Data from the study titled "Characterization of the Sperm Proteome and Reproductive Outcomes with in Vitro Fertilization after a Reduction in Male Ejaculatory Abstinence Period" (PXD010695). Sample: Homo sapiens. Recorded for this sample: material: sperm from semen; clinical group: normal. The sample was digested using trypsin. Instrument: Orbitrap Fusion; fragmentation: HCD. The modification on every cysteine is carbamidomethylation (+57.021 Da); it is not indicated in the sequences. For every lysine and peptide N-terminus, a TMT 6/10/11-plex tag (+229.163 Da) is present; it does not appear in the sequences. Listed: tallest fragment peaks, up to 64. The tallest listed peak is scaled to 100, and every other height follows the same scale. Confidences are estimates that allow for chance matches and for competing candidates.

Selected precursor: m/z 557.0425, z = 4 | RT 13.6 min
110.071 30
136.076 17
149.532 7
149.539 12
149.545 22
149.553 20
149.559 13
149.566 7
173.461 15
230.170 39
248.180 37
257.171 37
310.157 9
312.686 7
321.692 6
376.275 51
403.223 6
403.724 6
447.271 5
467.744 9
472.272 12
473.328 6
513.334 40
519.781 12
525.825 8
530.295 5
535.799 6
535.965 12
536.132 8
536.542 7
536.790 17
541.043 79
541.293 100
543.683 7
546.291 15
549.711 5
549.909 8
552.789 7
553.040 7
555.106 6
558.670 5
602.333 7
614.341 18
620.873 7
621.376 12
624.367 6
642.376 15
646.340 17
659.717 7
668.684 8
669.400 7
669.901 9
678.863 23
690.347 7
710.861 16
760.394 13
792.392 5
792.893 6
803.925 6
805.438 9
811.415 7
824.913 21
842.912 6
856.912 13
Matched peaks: 376.275 [y_1 +K] | 513.334 [y_2 +H] | 257.171 [y_2++] | 642.376 [y_3 +E] | 321.692 [y_3++] | 805.438 [y_4 +Y] | 403.223 [y_4++] | 467.744 [y_5++ +E] | 803.925 [y_9++] | 472.272 [b_2 +NQ] | 690.347 [b_4 +M(+15.99)A] | 646.340 [b_7++ +EKD] | 710.861 [b_8++ +E] | 792.392 [b_9++ +Y] | 856.912 [b_10++ +E] | 624.367 [y_3-H2O] | 312.686 [y_3-H2O++] | 541.043 [parent-CH4SO++++] | 552.789 [parent-NH3++++] | 602.333 [internal-EKD] | 110.071 [Imm-H] | 136.076 [Imm-Y] | 230.170 [tag ion] | 541.293 [parent-CH4SO++++ isotope] | 553.040 [parent-NH3++++ isotope] | 792.893 [b_9++ isotope]
Best hit: NQM(+15.99)AEKDEYEHK 0.99
Modifications: oxidation on M3
Elemental formula: C87[13C]12H156N21[15N]3O31S
Matched intensity: 57%
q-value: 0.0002
Source protein: Heat shock-related 70 kDa protein 2 (HSPA2, P54652)
Residues: 587-598
Taxon: Homo sapiens
Observed mass: 2224.141 Da